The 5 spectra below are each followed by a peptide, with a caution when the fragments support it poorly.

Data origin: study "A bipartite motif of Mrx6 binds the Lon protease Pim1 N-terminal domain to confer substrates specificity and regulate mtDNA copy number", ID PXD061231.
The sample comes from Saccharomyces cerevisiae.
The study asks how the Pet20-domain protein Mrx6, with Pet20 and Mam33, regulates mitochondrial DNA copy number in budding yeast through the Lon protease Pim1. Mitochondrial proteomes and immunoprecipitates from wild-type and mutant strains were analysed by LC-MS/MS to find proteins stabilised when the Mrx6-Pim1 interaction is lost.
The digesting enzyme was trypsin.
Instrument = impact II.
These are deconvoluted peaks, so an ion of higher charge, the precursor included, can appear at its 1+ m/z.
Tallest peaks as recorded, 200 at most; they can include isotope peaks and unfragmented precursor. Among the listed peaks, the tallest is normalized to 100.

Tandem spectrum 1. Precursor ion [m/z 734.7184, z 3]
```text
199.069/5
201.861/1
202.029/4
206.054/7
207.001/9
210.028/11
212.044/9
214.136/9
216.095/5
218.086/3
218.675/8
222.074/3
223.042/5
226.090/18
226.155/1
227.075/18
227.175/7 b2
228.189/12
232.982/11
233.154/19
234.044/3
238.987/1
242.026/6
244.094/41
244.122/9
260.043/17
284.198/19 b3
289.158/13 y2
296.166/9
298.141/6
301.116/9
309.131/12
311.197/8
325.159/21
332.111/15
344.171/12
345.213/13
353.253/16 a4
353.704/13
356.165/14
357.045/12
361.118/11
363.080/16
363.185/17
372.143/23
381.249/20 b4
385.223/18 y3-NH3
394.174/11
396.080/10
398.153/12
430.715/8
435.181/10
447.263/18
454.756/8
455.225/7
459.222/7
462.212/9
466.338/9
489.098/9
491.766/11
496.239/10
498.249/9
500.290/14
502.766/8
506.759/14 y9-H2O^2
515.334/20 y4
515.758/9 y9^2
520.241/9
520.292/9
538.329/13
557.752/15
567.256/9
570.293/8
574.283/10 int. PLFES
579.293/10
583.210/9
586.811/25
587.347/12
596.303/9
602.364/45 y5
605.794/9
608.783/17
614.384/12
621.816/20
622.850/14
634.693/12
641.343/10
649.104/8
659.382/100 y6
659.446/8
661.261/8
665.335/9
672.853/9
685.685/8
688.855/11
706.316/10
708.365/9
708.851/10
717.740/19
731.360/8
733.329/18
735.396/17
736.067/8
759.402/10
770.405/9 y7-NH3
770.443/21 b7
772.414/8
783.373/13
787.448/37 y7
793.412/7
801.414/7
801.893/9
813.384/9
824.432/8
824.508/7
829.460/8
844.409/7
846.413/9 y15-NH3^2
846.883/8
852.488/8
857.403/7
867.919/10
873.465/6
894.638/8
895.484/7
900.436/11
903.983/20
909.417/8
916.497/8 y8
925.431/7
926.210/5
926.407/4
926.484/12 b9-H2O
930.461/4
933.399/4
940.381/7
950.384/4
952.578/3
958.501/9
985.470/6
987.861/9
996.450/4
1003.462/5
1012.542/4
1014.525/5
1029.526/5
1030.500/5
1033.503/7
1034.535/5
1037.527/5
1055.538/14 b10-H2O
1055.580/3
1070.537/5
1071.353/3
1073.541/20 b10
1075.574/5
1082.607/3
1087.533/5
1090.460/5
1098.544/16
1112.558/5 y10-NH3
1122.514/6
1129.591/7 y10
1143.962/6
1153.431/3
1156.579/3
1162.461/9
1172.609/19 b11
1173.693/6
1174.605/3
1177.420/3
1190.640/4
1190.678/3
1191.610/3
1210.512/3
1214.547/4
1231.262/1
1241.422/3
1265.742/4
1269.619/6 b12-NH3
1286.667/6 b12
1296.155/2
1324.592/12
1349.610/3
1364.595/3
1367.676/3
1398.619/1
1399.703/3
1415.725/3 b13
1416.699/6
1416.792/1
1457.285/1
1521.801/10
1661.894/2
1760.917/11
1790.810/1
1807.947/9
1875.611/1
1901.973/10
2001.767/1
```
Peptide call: LLGPLFESSEVNEQGSLLNR
Confidence: firm, 99%
Competing matches: -
Precursor error: +0.3 ppm; Share of listed intensity explained: 24%; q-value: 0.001; Species: Saccharomyces cerevisiae

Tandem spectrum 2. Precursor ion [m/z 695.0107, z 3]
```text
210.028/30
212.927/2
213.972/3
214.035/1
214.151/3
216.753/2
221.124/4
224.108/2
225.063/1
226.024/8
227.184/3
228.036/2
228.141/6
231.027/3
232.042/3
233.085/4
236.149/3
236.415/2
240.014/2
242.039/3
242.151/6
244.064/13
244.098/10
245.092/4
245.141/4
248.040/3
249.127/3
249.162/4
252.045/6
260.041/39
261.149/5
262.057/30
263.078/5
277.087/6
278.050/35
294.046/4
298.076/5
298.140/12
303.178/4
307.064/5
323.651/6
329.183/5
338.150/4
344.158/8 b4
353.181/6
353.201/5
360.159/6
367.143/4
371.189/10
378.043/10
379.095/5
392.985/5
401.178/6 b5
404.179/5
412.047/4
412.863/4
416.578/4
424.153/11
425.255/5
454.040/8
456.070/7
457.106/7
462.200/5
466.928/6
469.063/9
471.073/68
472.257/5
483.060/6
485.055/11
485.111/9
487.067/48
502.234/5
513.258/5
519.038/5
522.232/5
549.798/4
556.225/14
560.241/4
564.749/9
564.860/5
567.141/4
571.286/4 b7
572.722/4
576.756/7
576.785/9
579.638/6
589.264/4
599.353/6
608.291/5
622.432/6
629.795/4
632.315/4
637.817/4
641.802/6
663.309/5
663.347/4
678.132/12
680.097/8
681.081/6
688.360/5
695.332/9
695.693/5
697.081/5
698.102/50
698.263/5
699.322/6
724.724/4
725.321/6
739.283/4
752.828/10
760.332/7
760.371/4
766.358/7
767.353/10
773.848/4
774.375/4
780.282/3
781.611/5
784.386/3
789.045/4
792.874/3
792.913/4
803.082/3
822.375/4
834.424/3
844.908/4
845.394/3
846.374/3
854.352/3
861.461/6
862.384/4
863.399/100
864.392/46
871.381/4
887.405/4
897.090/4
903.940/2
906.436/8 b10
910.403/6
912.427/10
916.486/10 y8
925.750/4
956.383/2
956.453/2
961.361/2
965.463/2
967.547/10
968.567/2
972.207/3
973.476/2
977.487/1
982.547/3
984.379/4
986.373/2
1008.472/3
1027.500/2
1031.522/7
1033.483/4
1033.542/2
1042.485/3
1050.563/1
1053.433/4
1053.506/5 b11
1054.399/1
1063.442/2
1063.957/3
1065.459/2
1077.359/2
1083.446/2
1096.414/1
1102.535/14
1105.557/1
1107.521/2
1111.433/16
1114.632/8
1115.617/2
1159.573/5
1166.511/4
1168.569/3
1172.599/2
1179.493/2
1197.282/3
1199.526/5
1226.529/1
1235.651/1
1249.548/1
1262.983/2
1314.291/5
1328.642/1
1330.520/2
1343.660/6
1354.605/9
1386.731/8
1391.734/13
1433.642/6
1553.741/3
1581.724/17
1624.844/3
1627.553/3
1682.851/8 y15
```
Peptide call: AGNTGVATSFFNSNNQNIVK
Confidence: good, 90%
Competing matches: -
Precursor error: -1.3 ppm; Share of listed intensity explained: 3%; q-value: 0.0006; Species: Saccharomyces cerevisiae

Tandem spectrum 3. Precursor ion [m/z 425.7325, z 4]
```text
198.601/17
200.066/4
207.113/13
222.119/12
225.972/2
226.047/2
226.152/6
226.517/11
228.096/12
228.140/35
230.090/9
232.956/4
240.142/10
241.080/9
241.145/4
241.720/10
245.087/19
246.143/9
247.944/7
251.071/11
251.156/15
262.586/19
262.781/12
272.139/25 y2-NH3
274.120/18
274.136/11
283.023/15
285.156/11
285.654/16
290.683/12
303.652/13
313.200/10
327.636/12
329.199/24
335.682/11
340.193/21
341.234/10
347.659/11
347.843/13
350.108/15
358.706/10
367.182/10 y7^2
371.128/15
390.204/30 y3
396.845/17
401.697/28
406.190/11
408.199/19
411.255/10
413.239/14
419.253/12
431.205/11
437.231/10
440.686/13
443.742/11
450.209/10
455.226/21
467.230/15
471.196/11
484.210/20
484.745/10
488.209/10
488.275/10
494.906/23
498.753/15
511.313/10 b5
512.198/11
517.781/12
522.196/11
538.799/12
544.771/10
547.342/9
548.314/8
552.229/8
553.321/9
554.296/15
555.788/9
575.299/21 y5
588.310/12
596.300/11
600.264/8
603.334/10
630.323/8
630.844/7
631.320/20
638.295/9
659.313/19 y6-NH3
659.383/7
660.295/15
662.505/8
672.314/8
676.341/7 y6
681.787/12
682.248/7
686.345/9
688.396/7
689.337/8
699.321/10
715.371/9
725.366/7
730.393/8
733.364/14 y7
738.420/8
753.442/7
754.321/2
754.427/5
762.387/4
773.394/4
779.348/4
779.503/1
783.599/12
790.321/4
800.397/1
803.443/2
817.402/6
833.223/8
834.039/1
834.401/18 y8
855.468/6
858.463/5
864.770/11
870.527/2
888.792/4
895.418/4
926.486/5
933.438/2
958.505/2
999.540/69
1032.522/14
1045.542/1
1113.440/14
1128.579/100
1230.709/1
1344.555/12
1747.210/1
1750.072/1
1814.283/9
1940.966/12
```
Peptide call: AKPLTQNITGTANTNR
Confidence: good, 90%
Competing matches: -
Precursor error: -0.2 ppm; Share of listed intensity explained: 10%; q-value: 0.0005; Species: Saccharomyces cerevisiae

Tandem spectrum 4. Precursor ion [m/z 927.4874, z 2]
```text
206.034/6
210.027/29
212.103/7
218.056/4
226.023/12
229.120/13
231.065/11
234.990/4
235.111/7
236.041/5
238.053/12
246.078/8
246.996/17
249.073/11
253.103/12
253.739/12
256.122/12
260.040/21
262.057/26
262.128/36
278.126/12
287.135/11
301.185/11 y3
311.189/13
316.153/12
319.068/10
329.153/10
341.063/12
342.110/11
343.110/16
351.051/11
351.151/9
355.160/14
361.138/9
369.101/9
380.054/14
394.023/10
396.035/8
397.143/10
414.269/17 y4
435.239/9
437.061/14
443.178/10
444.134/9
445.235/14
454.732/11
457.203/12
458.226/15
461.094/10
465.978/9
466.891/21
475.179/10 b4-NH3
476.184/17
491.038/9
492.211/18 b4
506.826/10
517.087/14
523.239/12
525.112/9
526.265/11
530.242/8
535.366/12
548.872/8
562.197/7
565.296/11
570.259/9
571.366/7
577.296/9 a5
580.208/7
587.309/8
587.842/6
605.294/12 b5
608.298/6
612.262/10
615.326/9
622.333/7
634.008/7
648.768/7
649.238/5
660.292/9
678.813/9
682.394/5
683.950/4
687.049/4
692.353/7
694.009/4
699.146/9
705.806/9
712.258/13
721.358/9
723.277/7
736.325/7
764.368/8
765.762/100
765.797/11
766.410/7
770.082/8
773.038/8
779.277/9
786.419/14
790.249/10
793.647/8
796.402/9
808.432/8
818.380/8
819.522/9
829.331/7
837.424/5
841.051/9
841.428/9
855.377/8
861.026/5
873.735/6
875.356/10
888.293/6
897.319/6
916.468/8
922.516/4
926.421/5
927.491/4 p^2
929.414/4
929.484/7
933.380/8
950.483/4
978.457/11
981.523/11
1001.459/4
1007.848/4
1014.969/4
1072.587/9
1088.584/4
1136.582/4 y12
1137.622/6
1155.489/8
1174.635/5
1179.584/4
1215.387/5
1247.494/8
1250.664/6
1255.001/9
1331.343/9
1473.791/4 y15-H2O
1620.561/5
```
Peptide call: FNTEIIGTGGLSYSLPGK
Confidence: tentative, 60%
Competing matches: another sequence or form (tentative, 40%)

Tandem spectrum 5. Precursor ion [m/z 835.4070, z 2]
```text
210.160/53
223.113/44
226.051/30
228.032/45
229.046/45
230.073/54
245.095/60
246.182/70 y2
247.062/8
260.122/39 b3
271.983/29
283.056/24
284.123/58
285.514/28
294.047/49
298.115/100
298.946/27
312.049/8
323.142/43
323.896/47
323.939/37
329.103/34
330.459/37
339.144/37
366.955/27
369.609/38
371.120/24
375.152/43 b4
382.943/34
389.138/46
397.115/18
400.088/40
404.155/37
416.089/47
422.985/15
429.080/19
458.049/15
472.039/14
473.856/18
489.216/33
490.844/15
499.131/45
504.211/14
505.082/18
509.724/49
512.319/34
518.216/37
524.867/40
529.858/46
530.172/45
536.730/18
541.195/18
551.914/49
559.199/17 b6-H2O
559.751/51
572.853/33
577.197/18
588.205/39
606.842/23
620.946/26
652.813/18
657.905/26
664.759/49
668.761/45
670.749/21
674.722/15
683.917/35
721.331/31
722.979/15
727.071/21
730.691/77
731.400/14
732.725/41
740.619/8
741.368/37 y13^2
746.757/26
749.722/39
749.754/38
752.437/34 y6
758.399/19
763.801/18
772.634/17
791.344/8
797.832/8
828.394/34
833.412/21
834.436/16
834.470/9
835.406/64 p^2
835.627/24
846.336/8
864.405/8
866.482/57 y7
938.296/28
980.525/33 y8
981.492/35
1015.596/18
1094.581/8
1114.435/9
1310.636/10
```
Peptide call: STADDSLNNSYKQVK
Confidence: good, 90%
Competing matches: -
Precursor error: +2.4 ppm; Share of listed intensity explained: 12%; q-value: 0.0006; Species: Saccharomyces cerevisiae